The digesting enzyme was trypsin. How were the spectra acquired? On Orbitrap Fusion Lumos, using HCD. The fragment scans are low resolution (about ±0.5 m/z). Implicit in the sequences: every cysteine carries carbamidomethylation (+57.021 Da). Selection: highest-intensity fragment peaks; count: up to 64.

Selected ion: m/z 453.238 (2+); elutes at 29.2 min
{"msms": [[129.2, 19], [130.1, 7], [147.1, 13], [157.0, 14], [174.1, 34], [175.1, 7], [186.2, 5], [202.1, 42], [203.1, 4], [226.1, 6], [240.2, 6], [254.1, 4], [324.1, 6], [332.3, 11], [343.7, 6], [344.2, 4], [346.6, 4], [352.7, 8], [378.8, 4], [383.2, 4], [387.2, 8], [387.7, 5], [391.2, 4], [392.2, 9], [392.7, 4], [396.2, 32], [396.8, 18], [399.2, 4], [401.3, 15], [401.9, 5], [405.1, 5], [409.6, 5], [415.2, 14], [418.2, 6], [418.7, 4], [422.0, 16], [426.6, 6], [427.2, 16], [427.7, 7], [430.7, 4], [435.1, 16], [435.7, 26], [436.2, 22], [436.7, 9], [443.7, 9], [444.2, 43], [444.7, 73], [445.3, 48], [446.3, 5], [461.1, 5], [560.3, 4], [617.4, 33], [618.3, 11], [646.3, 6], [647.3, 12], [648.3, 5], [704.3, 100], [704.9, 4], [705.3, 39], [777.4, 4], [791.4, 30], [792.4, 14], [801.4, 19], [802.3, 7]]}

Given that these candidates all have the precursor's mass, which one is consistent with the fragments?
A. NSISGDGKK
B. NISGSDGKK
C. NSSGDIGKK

The answer is C, NSSGDIGKK.

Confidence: 99%
Fragment matches:
129.2  y1-H2O
147.1  y1
174.1  a2
202.1  b2
332.3  y3
352.7  y7++
396.2  y8++
444.7  p-H2O++
445.3  y4
446.3  y4 iso1
461.1  b5
560.3  y5
617.4  y6
618.3  y6 iso1
704.3  y7
791.4  y8
792.4  y8 iso1